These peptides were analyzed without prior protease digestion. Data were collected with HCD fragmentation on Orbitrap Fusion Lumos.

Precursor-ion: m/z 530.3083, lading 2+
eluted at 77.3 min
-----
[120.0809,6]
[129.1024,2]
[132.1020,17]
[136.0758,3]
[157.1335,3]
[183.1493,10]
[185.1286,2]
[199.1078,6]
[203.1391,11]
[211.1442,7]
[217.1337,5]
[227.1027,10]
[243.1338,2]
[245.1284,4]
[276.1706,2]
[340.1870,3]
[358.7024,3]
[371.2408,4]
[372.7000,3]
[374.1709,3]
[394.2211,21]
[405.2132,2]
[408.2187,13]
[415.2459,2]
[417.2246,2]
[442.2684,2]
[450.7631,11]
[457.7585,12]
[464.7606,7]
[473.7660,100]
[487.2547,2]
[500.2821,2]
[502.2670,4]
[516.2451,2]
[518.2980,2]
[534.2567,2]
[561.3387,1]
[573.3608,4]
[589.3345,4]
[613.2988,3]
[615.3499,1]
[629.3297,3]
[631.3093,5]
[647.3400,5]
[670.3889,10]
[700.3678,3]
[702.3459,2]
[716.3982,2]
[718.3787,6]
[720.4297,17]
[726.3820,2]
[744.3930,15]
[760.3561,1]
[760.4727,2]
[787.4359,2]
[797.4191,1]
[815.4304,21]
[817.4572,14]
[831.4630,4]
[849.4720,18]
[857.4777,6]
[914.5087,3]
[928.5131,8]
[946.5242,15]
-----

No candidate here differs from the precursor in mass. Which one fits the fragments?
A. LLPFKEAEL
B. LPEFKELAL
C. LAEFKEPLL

(B)
Count the b and y ions that match: 6 for A, 16 for B and 10 for C.

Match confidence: confident
Matched peaks:
473.7660 → y8^2+
849.4720 → y7
720.4297 → y6
132.1020 → y1
744.3930 → b6
946.5242 → y8
203.1391 → y2
183.1493 → a2
227.1027 → internal PE
928.5131 → b8
211.1442 → b2
464.7606 → b8^2+
120.0809 → immonium F
857.4777 → b7
199.1078 → internal PE-28
631.3093 → internal PEFKE
573.3608 → y5
831.4630 → y7-18
502.2670 → internal PEFK
374.1709 → internal PEF
372.7000 → b6^2+
340.1870 → b3
518.2980 → internal FKEL
726.3820 → b6-18
442.2684 → internal KELA
276.1706 → internal FK
185.1286 → y2-18
534.2567 → internal EFKE
716.3982 → a6
243.1338 → internal EL
405.2132 → internal EFK
487.2547 → b4
615.3499 → b5
Probable second peptide in the scan: FPFGLEPRV, 2+, precursor 531.29. Ions: b2 245.1284, y3 371.2408, y4 500.2821, y6 670.3889, y7 817.4572, y8 914.5087